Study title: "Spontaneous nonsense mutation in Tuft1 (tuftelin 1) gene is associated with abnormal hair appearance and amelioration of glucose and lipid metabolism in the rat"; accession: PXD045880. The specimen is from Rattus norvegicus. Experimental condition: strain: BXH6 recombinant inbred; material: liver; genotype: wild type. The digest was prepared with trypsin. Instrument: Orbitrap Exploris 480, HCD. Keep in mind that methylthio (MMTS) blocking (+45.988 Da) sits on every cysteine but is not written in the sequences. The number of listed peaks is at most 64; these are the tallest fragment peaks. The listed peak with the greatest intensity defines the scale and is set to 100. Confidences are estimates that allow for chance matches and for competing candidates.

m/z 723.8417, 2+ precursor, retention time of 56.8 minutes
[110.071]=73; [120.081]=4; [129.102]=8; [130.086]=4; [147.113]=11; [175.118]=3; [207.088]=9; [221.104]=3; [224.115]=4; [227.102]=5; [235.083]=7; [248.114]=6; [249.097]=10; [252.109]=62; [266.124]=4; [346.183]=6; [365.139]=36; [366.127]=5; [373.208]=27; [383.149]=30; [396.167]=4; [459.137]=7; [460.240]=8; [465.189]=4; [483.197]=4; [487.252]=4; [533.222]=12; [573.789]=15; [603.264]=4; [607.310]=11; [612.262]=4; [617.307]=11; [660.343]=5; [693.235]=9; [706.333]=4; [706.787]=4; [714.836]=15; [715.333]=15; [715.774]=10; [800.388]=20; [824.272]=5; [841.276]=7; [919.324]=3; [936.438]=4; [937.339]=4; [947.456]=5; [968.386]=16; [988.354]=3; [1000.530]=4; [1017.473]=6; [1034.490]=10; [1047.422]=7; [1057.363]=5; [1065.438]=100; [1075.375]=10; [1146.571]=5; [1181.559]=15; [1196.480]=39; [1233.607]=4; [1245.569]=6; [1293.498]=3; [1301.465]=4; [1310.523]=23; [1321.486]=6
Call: QHFSFPLEDGNR 0.99
Modified residues: none; Theoretical neutral mass: 1445.6688 Da; Backbone bonds with an ion: 6 of 11; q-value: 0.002; From protein: Myb-binding protein 1A (Mybbp1a, O35821); Species: Rattus norvegicus; Stretches of unproven order: Q1-H2, P6-D9, G10-N11
Ions assigned: 175.12 = y1 +R | 346.18 = y3 +GN | 800.39 = y7 | 947.46 = y8 +F | 1034.49 = y9 +S | 1181.56 = y10 +F | 266.12 = b2 +QH | 1017.47 = y9-NH3 | 248.11 = b2-H2O | 249.10 = b2-NH3 | 396.17 = b3-NH3 | 483.20 = b4-NH3 | 714.84 = prec-H2O²⁺ | 715.33 = prec-NH3²⁺ | 487.25 = int FPLE | 110.07 = imm H | 120.08 = imm F
Likely also present: HNMPPCDFSPEK, charge 2, m/z 724.30; its peaks: 147.11 = y1 | 252.11 = b2 | 373.21 = y3 | 383.15 = b3 | 460.24 = y4 | 607.31 = y5 | 841.28 = b7 | 968.39 = y8 | 1065.44 = y9 | 1075.38 = b9 | 1196.48 = y10 | 1301.47 = b11 | 1310.52 = y11